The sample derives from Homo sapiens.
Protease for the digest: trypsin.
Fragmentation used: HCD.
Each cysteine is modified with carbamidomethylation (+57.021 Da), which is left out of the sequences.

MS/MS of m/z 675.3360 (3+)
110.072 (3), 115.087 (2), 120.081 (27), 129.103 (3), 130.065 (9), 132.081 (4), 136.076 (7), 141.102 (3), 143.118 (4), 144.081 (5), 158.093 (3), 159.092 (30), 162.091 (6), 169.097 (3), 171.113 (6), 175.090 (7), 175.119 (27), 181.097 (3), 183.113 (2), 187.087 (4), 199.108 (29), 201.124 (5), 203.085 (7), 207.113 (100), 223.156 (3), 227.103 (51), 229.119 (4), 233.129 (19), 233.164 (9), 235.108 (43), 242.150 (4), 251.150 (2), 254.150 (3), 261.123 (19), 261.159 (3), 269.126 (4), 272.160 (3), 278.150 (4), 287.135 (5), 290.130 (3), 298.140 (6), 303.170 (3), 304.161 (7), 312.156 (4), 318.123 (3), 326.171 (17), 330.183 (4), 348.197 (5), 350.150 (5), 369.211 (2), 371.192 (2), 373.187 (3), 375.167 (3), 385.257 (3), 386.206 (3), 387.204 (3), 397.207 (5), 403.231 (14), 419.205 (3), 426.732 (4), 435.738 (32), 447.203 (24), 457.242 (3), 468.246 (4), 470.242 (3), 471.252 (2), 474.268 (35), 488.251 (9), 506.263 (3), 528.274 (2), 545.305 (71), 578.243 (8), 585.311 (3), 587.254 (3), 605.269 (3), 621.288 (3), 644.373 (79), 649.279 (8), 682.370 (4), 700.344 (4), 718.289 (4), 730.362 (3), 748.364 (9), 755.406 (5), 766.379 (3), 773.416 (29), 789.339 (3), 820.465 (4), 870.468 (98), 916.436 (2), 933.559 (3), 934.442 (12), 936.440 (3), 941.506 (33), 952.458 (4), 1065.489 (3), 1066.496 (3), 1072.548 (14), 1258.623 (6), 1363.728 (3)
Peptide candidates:
- SFIGTPYWMAPEVAAVER (99%)
PTMs: none
Share of listed intensity explained: 88%
Measured neutral mass: 2022.986 Da
Ions assigned: 120.08 Imm-F; 136.08 Imm-Y; 141.10 int. AP-CO; 143.12 int. IG-CO; 158.09 y1-NH3; 159.09 Imm-W; 169.10 int. AP; 171.11 int. IG; 175.09 int. MA-CO; 175.12 y1; 181.10 int. TP-H2O; 199.11 int. TP; 201.12 int. EV-CO; 203.09 int. MA; 207.11 a2; 227.10 int. PE; 229.12 int. EV; 233.13 int. PY-CO; 233.16 int. FI-CO; 235.11 b2; 242.15 int. VAA; 254.15 int. IGT-H2O; 261.12 int. PY; 261.16 int. FI; 272.16 int. IGT; 287.14 y2-NH3; 298.14 int. APE; 304.16 y2; 326.17 int. PEV; 330.18 b3-H2O; 350.15 int. YW; 369.21 int. IGTP; 371.19 int. EVAA; 386.21 y3-NH3; 397.21 int. APEV; 403.23 y3; 426.73 y8-H2O++; 435.74 y8++; 447.20 int. PYW; 457.24 y4-NH3; 468.25 int. PEVAA; 471.25 y9++; 474.27 y4; 488.25 b5-H2O; 506.26 b5; 528.27 y5-NH3; 545.31 y5; 578.24 int. PYWM; 644.37 y6; 649.28 int. PYWMA; 748.36 b7-H2O; 755.41 y7-H2O; 766.38 b7; 773.42 y7; 870.47 y8; 934.44 b8-H2O; 941.51 y9; 952.46 b8; 1065.49 b9-H2O; 1066.50 b9-H2O iso1; 1072.55 y10; 1258.62 y11